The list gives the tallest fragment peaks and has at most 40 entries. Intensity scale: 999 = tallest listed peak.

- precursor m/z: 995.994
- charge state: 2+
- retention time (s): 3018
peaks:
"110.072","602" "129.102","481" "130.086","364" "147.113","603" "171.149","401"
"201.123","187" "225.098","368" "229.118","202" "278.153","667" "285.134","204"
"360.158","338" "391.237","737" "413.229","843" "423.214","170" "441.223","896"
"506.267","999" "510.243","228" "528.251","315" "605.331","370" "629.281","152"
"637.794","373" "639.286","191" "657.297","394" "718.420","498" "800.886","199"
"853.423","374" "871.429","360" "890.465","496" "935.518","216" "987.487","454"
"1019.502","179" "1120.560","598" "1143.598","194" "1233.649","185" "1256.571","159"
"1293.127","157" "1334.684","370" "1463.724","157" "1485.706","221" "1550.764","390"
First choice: RFHSETLTEGDLVDLMK - 0.99
Modifications: none; Calculated monoisotopic mass: 1989.9830 Da; Explained intensity: 70%; Bonds covered: 13 of 16; Species: Homo sapiens; Order not fixed by the main ion series: R1-H3, G10-D11
Ion assignments:
y1 +K	147.113
y2 +M	278.153
y3 +L	391.237
y4 +D	506.267
y5 +V	605.331
y6 +L	718.420
y8 +GD	890.465
y9 +E	1019.502
y10 +T	1120.560
y11 +L	1233.649
y12 +T	1334.684
y13 +E	1463.724
y14 +S	1550.764
b7	871.429
b13	1485.706
b14 2+ +D	800.886
y1-H2O	129.102
y1-NH3	130.086
b7-H2O	853.423
b11-NH3	1256.571
parent-NH3 2+	987.487
int(DL-CO)	201.123
int(HS)	225.098
int(DL)	229.118
int(FH)	285.134
int(DLM)	360.158
imm. H	110.072

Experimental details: The material is from Homo sapiens. Fragmentation was carried out by HCD.